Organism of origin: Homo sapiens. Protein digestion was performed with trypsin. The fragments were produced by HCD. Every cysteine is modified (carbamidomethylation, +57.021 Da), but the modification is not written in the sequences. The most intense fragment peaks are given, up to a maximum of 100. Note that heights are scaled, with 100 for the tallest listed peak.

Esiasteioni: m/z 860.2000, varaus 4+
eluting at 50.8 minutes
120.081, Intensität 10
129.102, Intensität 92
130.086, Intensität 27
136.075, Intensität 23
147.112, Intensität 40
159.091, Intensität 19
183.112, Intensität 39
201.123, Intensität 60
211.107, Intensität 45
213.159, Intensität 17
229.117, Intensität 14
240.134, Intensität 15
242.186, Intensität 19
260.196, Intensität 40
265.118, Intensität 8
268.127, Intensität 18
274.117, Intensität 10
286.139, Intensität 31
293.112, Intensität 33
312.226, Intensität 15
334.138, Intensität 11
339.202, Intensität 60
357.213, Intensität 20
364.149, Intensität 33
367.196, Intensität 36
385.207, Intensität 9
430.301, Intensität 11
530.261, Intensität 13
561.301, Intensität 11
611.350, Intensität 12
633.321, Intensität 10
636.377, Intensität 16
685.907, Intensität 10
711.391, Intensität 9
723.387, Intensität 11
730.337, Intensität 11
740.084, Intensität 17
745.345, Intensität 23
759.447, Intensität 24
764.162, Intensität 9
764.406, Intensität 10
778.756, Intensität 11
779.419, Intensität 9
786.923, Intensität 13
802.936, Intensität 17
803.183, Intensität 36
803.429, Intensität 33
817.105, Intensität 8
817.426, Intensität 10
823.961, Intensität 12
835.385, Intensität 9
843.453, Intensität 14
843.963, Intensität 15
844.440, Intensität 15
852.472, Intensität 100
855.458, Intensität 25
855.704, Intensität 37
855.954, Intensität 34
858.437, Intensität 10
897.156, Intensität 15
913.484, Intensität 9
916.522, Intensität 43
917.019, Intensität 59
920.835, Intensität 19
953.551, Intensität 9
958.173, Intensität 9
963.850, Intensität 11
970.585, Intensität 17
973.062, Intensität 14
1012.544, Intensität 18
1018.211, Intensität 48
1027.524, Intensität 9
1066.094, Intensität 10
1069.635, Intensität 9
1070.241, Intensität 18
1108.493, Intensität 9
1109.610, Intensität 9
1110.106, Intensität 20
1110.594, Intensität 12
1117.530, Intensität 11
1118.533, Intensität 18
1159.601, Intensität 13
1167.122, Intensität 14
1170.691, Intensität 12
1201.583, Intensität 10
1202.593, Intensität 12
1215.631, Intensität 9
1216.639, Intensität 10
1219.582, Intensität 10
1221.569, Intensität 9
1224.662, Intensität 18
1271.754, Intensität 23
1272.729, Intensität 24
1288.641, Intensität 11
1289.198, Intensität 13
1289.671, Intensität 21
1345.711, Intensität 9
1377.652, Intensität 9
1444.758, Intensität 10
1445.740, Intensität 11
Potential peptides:
- EVGVYEALKDDSWLKGEFVTTVQQRGAAVIK at M+1 0.90
PTMs: none | Molecular formula: C155H246N40O48 | Theoretical neutral mass: 3435.8038 Da | Protein match: Malate dehydrogenase, cytoplasmic (MDH1, P40925) | Location: 206-236 | Measured neutral mass: 3436.771 Da (M+1 peak) | Residues whose order the peaks leave open: E1-V2, L8-D10, Q23-A27, A28-V29
Peaks accounted for: {"147.112": "y1+", "260.196": "y2+", "430.301": "y4+", "970.585": "y9+", "1069.635": "y10+", "1170.691": "y11+", "636.377": "y12++", "685.907": "y13++", "759.447": "y14++", "823.961": "y15++", "852.472": "y16++", "916.522": "y17++", "611.350": "y17+++", "973.062": "y18++", "1066.094": "y19++", "1109.610": "y20++", "740.084": "y20+++", "1167.122": "y21++", "897.156": "y24+++", "920.835": "y25+++", "963.850": "y26+++", "1018.211": "y27+++", "1070.241": "y29+++", "229.117": "b2+", "286.139": "b3+", "385.207": "b4+", "1219.582": "b11+", "129.102": "y1-H2O+", "130.086": "y1-NH3+", "242.186": "y2-H2O+", "953.551": "y9-NH3+", "843.963": "y16-NH3++", "1215.631": "y22-H2O++", "211.107": "b2-H2O+", "268.127": "b3-H2O+", "367.196": "b4-H2O+", "530.261": "b5-H2O+", "730.337": "b7-H2O+", "1201.583": "b11-H2O+", "858.437": "b15-H2O++", "201.123": "a2+", "357.213": "a4+", "855.458": "prec-H2O++++", "855.704": "prec-NH3++++", "213.159": "VI internal", "265.118": "YE-CO internal", "274.117": "SW internal", "293.112": "YE internal", "334.138": "GEF internal", "364.149": "YEA internal", "120.081": "imm(F)", "136.075": "imm(Y)", "159.091": "imm(W)", "855.954": "prec-NH3++++ isotope", "917.019": "y17++ isotope", "1110.106": "y20++ isotope", "1202.593": "b11-H2O+ isotope"}